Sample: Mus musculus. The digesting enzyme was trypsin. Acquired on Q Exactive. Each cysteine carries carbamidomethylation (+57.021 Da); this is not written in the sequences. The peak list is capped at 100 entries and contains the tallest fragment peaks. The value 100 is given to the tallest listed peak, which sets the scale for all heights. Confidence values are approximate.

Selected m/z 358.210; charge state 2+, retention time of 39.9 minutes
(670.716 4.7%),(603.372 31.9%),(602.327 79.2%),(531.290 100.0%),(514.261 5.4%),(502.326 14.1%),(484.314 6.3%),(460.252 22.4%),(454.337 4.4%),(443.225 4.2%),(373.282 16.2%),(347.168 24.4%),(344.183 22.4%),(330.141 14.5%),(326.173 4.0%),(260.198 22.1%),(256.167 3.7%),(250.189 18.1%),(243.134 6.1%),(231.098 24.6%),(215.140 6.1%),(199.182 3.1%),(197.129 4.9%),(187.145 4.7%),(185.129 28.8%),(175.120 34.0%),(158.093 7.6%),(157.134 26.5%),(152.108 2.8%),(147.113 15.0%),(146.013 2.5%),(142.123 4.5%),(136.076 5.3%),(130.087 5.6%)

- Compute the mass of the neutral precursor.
  M = (m/z − 1.00728) × 2 = 714.405 Da.

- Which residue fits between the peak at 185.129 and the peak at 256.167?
  The observed gap, 71.038, agrees with the residue mass of alanine (A), 71.037.

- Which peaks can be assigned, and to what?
  y5 531.290 | y6 602.327 | y1 175.120 | b2 185.129 | a2 157.134 | y3 347.168 | y4 460.252 | y3-NH3 330.141 | y1-NH3 158.093 | y5-NH3 514.261 | y4-NH3 443.225 | b3 256.167

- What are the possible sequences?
  IAAIGDR
Assignment confidence: almost certain

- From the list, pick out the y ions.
  y1, y3, y4, y5 and y6.

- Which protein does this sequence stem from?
  Myosin-6 (Myh6, Q02566), residues 198 to 204 (shared; other genes: 1).

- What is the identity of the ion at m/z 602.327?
  The annotation at m/z 602.327 is y6, which stands for the last 6 residues (AAIGDR), charge 1+.

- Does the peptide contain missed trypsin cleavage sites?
  No missed cleavages.